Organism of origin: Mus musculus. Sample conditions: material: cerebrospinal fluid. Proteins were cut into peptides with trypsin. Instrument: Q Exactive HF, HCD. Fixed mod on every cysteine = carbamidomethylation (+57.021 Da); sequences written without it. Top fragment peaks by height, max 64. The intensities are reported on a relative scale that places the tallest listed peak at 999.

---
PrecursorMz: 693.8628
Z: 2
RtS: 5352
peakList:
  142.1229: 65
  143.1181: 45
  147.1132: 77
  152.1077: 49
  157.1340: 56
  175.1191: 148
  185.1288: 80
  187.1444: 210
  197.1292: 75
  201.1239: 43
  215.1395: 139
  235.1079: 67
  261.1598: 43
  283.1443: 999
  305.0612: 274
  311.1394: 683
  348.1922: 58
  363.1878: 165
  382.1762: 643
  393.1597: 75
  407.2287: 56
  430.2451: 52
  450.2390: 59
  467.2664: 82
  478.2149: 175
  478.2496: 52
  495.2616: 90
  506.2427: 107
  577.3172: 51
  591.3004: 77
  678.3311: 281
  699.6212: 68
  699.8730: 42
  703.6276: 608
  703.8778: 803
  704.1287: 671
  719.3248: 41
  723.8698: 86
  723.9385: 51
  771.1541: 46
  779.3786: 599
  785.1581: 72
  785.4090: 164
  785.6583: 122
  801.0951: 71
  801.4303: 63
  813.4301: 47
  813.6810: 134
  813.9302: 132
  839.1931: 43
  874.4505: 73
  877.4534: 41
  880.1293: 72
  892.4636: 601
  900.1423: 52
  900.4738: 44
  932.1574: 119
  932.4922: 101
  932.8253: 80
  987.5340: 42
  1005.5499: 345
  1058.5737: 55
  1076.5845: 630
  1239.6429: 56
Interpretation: FYALLTSIDSEK
Probability correct: 99%
PTMs: none | Elemental formula: C64H99N13O21 | Monoisotopic mass: 1385.7078 Da | Error: +2.3 ppm | Backbone bonds with an ion: 10 of 11 | Taxon: Mus musculus
Marked peaks: 147.11: y_1+, 157.13: int AL-CO, 185.13: int AL, 187.14: int LT-CO, 197.13: int LT-H2O, 201.12: int SI, 215.14: int LT, 235.11: int YA, 283.14: a_2+, 311.14: b_2+, 348.19: int YAL, 363.19: y_3+, 382.18: b_3+, 467.27: a_4+, 478.21: y_4+, 495.26: b_4+, 591.30: y_5+, 678.33: y_6+, 779.38: y_7+, 874.45: y_8-H2O+, 892.46: y_8+, 987.53: y_9-H2O+, 1005.55: y_9+, 1058.57: y_10-H2O+, 1076.58: y_10+, 1239.64: y_11+